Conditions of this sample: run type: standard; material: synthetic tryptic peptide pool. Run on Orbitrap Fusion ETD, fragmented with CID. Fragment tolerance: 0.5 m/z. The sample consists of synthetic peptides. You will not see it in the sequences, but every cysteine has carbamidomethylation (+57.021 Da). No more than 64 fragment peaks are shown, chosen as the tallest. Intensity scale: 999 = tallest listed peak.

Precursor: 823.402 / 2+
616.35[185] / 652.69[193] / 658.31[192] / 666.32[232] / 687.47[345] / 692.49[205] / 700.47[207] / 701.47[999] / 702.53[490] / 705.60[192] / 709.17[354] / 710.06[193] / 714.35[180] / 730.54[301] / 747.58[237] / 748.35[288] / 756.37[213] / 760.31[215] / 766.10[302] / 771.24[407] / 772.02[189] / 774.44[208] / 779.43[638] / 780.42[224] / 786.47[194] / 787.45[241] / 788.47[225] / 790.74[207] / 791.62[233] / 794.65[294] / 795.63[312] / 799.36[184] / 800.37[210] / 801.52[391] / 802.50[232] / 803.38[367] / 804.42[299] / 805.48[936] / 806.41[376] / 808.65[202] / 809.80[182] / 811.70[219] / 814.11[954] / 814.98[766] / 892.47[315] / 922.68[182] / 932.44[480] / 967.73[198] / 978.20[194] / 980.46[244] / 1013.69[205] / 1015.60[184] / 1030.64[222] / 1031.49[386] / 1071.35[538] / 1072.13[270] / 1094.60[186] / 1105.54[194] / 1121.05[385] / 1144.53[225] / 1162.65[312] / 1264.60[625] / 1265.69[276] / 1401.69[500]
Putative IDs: {"DILCLVEHNGIHPE": "99%"}
Modifications: only the fixed ones
Formula: C71H112N20O23S
Explained intensity: 29%
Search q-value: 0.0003
Peptide ends: one end was not made by the enzyme
Fragment annotation:
616.35[185] [none] / 652.69[193] [none] / 658.31[192] [none] / 666.32[232] [y6] / 687.47[345] [none] / 692.49[205] [none] / 700.47[207] [none] / 701.47[999] [b12²⁺] / 702.53[490] [none] / 705.60[192] [none] / 709.17[354] [none] / 710.06[193] [none] / 714.35[180] [b6] / 730.54[301] [none] / 747.58[237] [none] / 748.35[288] [none] / 756.37[213] [none] / 760.31[215] [none] / 766.10[302] [y13²⁺] / 771.24[407] [none] / 772.02[189] [none] / 774.44[208] [none] / 779.43[638] [none] / 780.42[224] [none] / 786.47[194] [none] / 787.45[241] [none] / 788.47[225] [none] / 790.74[207] [none] / 791.62[233] [none] / 794.65[294] [none] / 795.63[312] [none] / 799.36[184] [none] / 800.37[210] [none] / 801.52[391] [none] / 802.50[232] [none] / 803.38[367] [y7] / 804.42[299] [none] / 805.48[936] [none] / 806.41[376] [none] / 808.65[202] [none] / 809.80[182] [none] / 811.70[219] [none] / 814.11[954] [p-H2O²⁺] / 814.98[766] [none] / 892.47[315] [none] / 922.68[182] [none] / 932.44[480] [y8] / 967.73[198] [none] / 978.20[194] [none] / 980.46[244] [b8] / 1013.69[205] [none] / 1015.60[184] [none] / 1030.64[222] [none] / 1031.49[386] [y9] / 1071.35[538] [none] / 1072.13[270] [none] / 1094.60[186] [b9] / 1105.54[194] [none] / 1121.05[385] [none] / 1144.53[225] [y10] / 1162.65[312] [none] / 1264.60[625] [b11] / 1265.69[276] [b11+i] / 1401.69[500] [b12]